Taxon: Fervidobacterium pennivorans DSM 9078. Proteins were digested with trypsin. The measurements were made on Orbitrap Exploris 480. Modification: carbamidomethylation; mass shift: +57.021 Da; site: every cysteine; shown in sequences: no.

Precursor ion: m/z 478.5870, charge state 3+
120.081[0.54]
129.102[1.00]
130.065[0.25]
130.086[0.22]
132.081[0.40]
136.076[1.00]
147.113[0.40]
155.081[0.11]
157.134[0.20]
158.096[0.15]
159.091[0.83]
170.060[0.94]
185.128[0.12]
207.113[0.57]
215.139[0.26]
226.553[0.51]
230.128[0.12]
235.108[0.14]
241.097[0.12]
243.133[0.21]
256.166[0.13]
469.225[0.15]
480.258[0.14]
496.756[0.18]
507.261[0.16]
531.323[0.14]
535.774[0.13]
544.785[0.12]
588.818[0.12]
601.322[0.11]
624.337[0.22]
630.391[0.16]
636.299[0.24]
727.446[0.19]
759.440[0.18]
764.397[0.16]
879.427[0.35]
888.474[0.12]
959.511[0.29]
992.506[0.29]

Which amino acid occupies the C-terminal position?
Lysine, i.e. K.

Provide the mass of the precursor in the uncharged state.
Take the m/z, subtract 1.00728, multiply what remains by 3, and you get 1432.739 Da.

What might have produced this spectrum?
WAAILDKETCVK [near certain, 99%]

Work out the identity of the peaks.
129.10 = y(1)-18 | 159.09 = imm W | 147.11 = y(1) | 879.43 = y(7) | 992.51 = y(8) | 636.30 = y(5) | 624.34 = y(11)^2 | 130.09 = y(1)-17 | 496.76 = y(8)^2 | 764.40 = y(6) | 507.26 = y(4) | 256.17 = internal AAI | 544.79 = y(9)-17^2 | 230.13 = a(2) | 588.82 = y(10)^2